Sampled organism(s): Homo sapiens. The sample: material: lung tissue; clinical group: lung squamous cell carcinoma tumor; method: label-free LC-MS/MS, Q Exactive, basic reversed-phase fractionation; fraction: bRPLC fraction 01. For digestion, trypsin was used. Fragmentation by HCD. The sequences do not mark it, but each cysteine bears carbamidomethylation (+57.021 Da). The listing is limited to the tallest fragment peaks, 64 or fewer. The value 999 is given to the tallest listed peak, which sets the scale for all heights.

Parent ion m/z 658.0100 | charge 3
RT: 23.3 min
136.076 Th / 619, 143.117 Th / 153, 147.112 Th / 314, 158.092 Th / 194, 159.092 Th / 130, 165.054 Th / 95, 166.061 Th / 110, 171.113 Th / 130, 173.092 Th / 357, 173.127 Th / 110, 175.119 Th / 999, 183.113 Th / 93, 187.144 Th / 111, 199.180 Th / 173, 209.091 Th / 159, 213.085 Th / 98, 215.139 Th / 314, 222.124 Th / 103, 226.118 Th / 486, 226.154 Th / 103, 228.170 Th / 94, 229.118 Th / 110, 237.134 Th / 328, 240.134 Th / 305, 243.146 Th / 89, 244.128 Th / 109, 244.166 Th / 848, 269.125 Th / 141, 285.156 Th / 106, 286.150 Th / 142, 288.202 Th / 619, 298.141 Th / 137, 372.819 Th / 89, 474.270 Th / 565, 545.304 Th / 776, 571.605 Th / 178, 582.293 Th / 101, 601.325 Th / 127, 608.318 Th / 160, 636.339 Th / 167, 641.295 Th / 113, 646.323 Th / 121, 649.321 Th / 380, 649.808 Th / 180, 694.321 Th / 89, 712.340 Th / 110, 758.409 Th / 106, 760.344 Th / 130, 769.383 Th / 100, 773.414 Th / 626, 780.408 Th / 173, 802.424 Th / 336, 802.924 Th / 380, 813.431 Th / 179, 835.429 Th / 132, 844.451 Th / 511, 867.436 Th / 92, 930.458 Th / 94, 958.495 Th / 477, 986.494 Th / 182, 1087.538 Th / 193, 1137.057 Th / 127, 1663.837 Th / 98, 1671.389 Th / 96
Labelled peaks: y(1) +R = 175.119 | y(2) +L = 288.202 | y(4) +GE = 474.270 | y(5) +A = 545.304 | y(7) +DL = 773.414 | y(8) +A = 844.451 | y(9) +N = 958.495 | y(10) +E = 1087.538 | y(11)^2 +K = 608.318 | b(2) +(carb)-NK = 286.150 | y(1)-NH3 = 158.092 | y(15)-NH3^2 = 835.429 | b(2)-NH3 = 269.125 | b(14)-H2O^2 = 769.383
Proposed peptide: (carb)-NKQTLEKENADLAGELR (confidence 0.98)
Modified residues: carbamylation on the N-terminus | Formula: C81H138N26O31 | Share of listed intensity explained: 37% | Protein match: Myosin-11 (MYH11, P35749) | Location: 1225-1241 | Protein's organism: Homo sapiens | Neutral mass: 1971.008 Da | Order not fixed by the main ion series: N1-K2, Q3-E6, D11-L12, G14-E15